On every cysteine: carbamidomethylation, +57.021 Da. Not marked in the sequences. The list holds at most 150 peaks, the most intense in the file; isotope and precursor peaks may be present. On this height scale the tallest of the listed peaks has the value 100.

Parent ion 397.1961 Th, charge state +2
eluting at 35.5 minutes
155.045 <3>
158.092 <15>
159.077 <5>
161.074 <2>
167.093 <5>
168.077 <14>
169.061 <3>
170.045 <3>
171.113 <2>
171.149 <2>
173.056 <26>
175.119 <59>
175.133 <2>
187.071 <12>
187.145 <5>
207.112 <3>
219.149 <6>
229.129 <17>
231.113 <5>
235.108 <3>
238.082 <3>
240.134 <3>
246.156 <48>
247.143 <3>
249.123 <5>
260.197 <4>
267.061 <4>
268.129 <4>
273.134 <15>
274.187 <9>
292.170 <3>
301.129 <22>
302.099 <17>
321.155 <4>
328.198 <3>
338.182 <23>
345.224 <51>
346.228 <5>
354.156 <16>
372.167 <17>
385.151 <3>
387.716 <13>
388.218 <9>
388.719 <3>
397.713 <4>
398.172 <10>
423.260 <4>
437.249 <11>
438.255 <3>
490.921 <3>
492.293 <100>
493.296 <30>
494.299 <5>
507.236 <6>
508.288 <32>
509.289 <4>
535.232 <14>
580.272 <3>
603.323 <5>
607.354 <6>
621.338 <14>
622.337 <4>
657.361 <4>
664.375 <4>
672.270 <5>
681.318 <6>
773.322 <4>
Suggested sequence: DGEFVAR
Assignment confidence: almost certain
Formula: C34H52N10O12
Monoisotopic mass: 792.3766 Da
Error: +1.3 ppm
Explained intensity: 57%
Source protein: Outer membrane protein assembly factor BamD (bamD, P33641)
Residues: 249-255
Species: Pseudomonas aeruginosa
Order not shown by the fragments: D1-G2
Annotation: 175.119 (y1 +R) | 246.156 (y2 +A) | 345.224 (y3 +V) | 492.293 (y4 +F) | 621.338 (y5 +E) | 173.056 (b2 +DG) | 302.099 (b3 +E) | 158.092 (y1-NH3) | 229.129 (y2-NH3) | 328.198 (y3-NH3) | 603.323 (y5-H2O) | 155.045 (b2-H2O) | 159.077 (internal-GE-CO) | 169.061 (internal-GE-H2O) | 171.113 (internal-VA) | 187.071 (internal-GE) | 219.149 (internal-FV-CO) | 247.143 (internal-FV) | 346.228 (y3 isotope) | 493.296 (y4 isotope) | 494.299 (y4 2nd isotope) | 622.337 (y5 isotope)
Looks chimeric with: QGVAVYR, 2+, precursor 396.72. Ions: 338.182 (y2) | 437.249 (y3) | 508.288 (y4) | 607.354 (y5) | 664.375 (y6)

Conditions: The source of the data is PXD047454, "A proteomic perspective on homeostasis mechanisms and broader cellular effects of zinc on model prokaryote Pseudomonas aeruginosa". Organism of origin: Pseudomonas aeruginosa PAO1. Conditions of this sample: material: cells; medium: M9 minimal medium; time: 16 h (mid-log phase). Protein digestion was performed with trypsin. For these measurements the instrument was Q Exactive.